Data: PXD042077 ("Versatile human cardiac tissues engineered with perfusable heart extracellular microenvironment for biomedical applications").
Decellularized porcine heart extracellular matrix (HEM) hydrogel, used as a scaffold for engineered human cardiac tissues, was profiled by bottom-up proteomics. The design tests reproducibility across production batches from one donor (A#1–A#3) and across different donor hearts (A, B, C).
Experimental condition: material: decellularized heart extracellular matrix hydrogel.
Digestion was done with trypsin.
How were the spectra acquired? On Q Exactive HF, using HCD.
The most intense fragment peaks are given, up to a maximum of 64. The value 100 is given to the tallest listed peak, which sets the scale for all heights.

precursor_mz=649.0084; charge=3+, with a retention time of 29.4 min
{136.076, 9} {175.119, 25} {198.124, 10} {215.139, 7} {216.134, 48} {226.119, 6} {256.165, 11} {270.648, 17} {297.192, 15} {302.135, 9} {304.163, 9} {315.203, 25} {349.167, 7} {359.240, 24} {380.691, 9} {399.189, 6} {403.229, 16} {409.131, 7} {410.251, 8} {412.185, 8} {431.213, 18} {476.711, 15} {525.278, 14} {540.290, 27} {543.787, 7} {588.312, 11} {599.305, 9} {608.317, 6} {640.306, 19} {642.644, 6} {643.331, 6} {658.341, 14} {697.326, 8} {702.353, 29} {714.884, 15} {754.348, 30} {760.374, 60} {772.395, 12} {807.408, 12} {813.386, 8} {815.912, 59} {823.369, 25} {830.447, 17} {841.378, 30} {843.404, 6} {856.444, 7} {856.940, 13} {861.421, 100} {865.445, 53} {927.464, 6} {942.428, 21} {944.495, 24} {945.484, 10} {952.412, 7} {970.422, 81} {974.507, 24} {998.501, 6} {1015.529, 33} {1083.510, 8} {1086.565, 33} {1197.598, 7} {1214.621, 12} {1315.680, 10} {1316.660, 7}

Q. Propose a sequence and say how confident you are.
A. SKVSDLTQAANKNNDALR 99%

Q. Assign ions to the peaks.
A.
y1 175.12
y3 359.24
y5 588.31
y6 702.35
y7 830.45
y8 944.50
y9 1015.53
y10 1086.57
y10(2+) 543.79
y11 1214.62
y12 1315.68
y12(2+) 658.34
y13(2+) 714.88
y14(2+) 772.40
y15(2+) 815.91
y16(2+) 865.45
b2 216.13
b3 315.20
y8-NH3 927.46
y9-NH3 998.50
y11-NH3 1197.60
y11-NH3(2+) 599.31
y16-H2O(2+) 856.44
y16-NH3(2+) 856.94
b2-H2O 198.12
b3-H2O 297.19
p-NH3(3+) 643.33
int LT 215.14
int VSD 302.14

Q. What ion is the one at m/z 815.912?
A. Peak at m/z 815.912, assigned y15(2+): the last 15 residues (SDLTQAANKNNDALR), charge 2+.

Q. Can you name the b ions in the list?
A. b2 and b3.

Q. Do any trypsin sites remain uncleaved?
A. No cut occurred after K2 and K12, so the count is 2.